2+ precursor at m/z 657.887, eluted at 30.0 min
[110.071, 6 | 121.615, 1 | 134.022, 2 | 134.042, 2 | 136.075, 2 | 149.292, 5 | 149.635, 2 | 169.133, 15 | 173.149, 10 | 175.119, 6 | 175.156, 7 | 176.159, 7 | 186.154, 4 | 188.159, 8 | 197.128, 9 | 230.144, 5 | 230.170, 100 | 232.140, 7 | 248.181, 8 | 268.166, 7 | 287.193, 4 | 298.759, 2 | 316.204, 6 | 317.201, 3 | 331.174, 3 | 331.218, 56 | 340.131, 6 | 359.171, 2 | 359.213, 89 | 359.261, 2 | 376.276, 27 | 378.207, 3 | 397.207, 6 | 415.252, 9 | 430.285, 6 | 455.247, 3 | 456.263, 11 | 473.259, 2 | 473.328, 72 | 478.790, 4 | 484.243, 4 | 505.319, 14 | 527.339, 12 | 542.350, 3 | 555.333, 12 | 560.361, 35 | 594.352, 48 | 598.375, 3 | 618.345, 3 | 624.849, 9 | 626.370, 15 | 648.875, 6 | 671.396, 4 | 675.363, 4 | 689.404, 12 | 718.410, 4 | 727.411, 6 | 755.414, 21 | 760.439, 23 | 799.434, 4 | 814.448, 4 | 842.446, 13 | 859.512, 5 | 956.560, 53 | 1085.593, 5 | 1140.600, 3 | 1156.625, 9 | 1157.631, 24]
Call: (+229.16)-EPVAESPK(+229.16) (prob. 0.99)
Modified residues: a TMT 6/10/11-plex tag on the N-terminus and a TMT 6/10/11-plex tag on K8
Formula: C53[13C]8H101N11[15N]2O18
Explained intensity: 70%
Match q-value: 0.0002
Fragment ions:
- 230.170: intact tag
- 359.213: b1
- 473.328: y2
- 331.218: a1
- 956.560: y7
- 560.361: y3
- 376.276: y1
- 760.439: y5
- 755.414: b5
- 169.133: int(PV-CO)
- 626.370: b4
- 842.446: b6
- 555.333: b3
- 689.404: y4
- 527.339: a3
- 456.263: b2
- 197.128: int(PV)
- 268.166: int(PVA)
- 397.207: int(PVAE)
- 859.512: y6
- 814.448: a6
- 671.396: y4-H2O
- 484.243: int(PVAES)
- 478.790: y7 2+
- 542.350: y3-H2O
- 598.375: a4

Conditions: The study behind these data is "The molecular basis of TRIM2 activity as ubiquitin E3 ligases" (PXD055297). The study covers Homo sapiens and Mus musculus. Experimental condition: method: TMT isobaric labelling, high pH reversed-phase fractionation, nanoLC-MS/MS DDA; fraction: fraction 7. Cleavage enzyme: trypsin. Fragmentation: HCD.